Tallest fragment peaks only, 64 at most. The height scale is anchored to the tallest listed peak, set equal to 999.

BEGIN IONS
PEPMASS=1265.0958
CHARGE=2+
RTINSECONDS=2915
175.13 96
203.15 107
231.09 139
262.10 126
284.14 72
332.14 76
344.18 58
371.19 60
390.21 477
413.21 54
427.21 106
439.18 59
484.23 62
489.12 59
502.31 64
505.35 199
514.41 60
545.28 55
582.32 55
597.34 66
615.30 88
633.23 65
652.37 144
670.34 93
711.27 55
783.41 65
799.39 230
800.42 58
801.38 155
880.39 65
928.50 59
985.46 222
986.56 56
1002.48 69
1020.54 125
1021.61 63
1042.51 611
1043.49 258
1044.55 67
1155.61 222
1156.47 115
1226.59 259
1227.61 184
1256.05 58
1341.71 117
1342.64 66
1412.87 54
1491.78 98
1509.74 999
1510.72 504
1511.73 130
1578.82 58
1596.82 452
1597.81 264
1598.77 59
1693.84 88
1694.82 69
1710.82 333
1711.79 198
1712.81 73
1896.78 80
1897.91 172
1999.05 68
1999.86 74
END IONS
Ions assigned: 175.13 is y1 | 262.10 is y2 | 390.21 is y4 | 505.35 is y5 | 652.37 is y6 | 799.39 is y7 | 928.50 is y8 | 985.46 is y9 | 1042.51 is y10 | 1155.61 is y11 | 1226.59 is y12 | 1341.71 is y13 | 1412.87 is y14 | 1509.74 is y15 | 1596.82 is y16 | 1710.82 is y17 | 1896.78 is y18 | 231.09 is b2 | 344.18 is b3 | 633.23 is b6 | 1020.54 is b9 | 1491.78 is y15-H2O | 1578.82 is y16-H2O | 1693.84 is y17-NH3 | 413.21 is b4-H2O | 514.41 is b5-H2O | 615.30 is b6-H2O | 801.38 is b7-H2O | 1002.48 is b9-H2O | 203.15 is a2 | 1256.05 is p-H2O++ | 800.42 is y7 13C | 986.56 is y9 13C | 1021.61 is b9 13C | 1043.49 is y10 13C | 1156.47 is y11 13C | 1227.61 is y12 13C | 1342.64 is y13 13C | 1510.72 is y15 13C | 1597.81 is y16 13C | 1694.82 is y17-NH3 13C | 1711.79 is y17 13C
Peptide: VMLSTTWNSPADALGGEFFDGASR
Match probability: 0.99
Also possible: none in contention
Precursor mass error: +5.1 ppm | Share of listed intensity explained: 82% | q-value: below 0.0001 | Protein match: NAD(P)H dehydrogenase (Quinone) (Nmar_1170, A9A5R1) | Protein's organism: Nitrosopumilus maritimus | Precursor neutral mass: 2528.177 Da | Order not fixed by the main ion series: V1-M2, S4-T6, G21-A22

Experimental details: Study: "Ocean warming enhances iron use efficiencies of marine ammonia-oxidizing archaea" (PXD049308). Material from Nitrosopumilus maritimus SCM1 was analysed. Experimental condition: strain: SCM1; material: whole cells; medium: trace metal clean medium with 1 mM ammonia. The proteins were cleaved with trypsin. Note that the instrument was Orbitrap Fusion. MS2 resolution: low (0.5 m/z tolerance).